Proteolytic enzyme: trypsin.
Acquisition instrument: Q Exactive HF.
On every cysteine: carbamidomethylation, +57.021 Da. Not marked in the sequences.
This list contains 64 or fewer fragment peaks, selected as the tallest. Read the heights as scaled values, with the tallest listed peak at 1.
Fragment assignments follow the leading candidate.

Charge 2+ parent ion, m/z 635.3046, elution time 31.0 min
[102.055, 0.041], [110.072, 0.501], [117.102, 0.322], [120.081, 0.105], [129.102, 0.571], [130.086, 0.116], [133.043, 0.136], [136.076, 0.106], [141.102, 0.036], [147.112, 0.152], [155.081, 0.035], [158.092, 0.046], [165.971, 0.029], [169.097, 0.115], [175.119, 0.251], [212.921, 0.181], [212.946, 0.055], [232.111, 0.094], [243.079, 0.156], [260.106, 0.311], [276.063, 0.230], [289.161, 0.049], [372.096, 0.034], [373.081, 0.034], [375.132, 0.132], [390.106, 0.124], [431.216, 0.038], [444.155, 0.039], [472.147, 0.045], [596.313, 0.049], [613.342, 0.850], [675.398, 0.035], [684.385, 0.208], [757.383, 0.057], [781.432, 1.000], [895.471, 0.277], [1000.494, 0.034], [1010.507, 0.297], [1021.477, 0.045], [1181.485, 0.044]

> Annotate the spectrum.
* 133.043 = imm. C(cam)
* 141.102 = internal-PA-CO
* 158.092 = y1-NH3
* 169.097 = internal-PA
* 175.119 = y1
* 232.111 = a2
* 260.106 = b2
* 276.063 = internal-CD
* 289.161 = y3
* 375.132 = b3
* 390.106 = internal-CDN
* 472.147 = b4-NH3
* 596.313 = y6-NH3
* 613.342 = y6
* 684.385 = y7
* 781.432 = y8
* 895.471 = y9
* 1010.507 = y10

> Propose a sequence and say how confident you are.
VCDNPAPLNGGR, firm, 99%

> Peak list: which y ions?
y1, y3, y6, y7, y8, y9 and y10.

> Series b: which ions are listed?
b2 and b3.

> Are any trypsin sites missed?
The peptide contains none.